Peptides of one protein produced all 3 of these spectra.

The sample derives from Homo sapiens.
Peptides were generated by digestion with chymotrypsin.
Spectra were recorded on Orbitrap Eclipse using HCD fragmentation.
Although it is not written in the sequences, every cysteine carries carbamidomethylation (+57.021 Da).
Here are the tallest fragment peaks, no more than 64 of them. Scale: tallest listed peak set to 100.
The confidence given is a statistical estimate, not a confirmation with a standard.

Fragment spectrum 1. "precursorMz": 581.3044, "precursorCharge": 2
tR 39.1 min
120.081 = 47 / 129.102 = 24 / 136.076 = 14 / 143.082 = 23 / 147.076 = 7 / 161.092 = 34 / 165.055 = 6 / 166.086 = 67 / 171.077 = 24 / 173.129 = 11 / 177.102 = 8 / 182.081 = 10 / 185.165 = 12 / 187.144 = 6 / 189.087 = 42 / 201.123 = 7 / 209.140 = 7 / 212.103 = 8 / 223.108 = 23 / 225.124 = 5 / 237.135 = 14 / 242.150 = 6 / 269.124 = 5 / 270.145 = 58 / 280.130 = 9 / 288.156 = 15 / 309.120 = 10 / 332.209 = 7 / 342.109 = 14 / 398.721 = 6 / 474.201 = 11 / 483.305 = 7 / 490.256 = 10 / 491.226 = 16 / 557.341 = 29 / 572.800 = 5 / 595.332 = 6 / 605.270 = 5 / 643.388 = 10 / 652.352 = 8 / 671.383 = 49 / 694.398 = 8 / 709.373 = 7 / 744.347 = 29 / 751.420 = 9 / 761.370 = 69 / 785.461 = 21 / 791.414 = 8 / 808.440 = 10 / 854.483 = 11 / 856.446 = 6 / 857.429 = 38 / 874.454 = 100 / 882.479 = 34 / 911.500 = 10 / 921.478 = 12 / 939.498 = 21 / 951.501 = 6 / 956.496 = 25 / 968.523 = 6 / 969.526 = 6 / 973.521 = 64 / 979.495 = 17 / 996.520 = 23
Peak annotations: Imm-F (120.081), a2 (161.092), y1 (166.086), b2-H2O (171.077), int. TV-CO (173.129), b2 (189.087), int. TV (201.123), int. NP (212.103), y2 (223.108), int. PNG (269.124), b3-H2O (270.145), y3 (280.130), b3 (288.156), y5-NH3 (474.201), int. VIRN (483.305), b10-NH3++ (490.256), y5 (491.226), b5 (557.341), y6 (605.270), a6 (643.388), b6 (671.383), y7-NH3 (744.347), y7 (761.370), a8 (854.483), y8-NH3 (857.429), y8 (874.454), b8 (882.479), a9 (911.500), b9 (939.498), y9-NH3 (956.496), a10 (968.523), a10 iso1 (969.526), y9 (973.521), b10-NH3 (979.495), b10 (996.520)
Plausible peptides:
  STVIRNPNGGF	0.99

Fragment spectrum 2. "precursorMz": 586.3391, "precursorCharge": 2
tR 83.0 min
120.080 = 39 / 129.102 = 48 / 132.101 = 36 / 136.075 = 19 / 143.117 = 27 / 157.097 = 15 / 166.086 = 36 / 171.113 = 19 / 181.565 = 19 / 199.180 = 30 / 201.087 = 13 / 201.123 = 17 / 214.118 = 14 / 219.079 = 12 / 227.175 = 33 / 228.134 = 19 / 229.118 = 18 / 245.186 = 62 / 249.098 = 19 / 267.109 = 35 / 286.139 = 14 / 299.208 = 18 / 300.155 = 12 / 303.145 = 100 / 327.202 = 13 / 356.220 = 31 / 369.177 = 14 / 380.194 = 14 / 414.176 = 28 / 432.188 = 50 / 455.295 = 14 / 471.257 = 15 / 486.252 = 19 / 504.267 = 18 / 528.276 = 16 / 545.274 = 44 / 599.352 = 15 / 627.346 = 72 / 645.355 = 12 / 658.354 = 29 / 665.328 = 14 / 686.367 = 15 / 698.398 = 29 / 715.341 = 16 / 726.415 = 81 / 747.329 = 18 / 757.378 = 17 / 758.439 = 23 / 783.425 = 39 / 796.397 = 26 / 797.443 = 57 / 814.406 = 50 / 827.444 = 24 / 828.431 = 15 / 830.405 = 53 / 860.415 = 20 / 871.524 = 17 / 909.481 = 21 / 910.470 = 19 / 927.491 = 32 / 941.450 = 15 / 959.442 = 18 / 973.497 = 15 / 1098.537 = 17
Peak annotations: y1 (132.101), a2 (143.117), b2 (171.113), y2-H2O (227.175), b3 (228.134), y2 (245.186), a4 (299.208), b4 (327.202), b6 (528.276), b8 (757.378), b9-H2O (796.397), b9 (814.406), b10-H2O (909.481), b10 (927.491)
Plausible peptides:
  AVGVNSQTGIIL	0.99

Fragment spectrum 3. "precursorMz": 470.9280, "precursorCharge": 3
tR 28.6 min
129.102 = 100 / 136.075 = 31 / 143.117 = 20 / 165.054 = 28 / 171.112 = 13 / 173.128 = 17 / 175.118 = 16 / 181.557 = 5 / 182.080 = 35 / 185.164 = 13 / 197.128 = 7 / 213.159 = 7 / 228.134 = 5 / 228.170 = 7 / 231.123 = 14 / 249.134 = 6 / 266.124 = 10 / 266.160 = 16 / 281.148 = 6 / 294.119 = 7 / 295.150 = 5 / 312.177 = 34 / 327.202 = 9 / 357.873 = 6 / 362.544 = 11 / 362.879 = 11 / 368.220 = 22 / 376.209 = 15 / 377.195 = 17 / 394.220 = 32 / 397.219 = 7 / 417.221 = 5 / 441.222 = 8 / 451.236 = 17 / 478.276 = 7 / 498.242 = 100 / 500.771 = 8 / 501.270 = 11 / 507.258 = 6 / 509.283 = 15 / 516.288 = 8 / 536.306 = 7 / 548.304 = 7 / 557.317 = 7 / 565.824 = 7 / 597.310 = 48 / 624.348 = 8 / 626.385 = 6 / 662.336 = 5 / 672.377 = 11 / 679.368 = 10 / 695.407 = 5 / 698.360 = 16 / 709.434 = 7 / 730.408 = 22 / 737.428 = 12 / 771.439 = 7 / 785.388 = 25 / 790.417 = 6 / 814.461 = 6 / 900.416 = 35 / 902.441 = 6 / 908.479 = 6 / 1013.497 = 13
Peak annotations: y1 (175.118), b2 (228.170), y2-NH3 (295.150), y2 (312.177), y3 (441.222), y4 (498.242), y9++ (507.258), y5 (597.310), b6 (626.385), b7-H2O (695.407), y6 (698.360), y7 (785.388), b8 (814.461), y8 (900.416), y9 (1013.497)
Plausible peptides:
  VKGIIDSTVGEHR	0.98

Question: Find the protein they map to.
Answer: Plasma membrane calcium-transporting ATPase 4 (ATP2B4, P23634).

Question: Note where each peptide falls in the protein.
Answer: AVGVNSQTGIIL (273-284), STVIRNPNGGF (576-586), VKGIIDSTVGEHR (765-777).

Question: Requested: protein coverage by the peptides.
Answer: 36 of the 1241 residues, or 3%.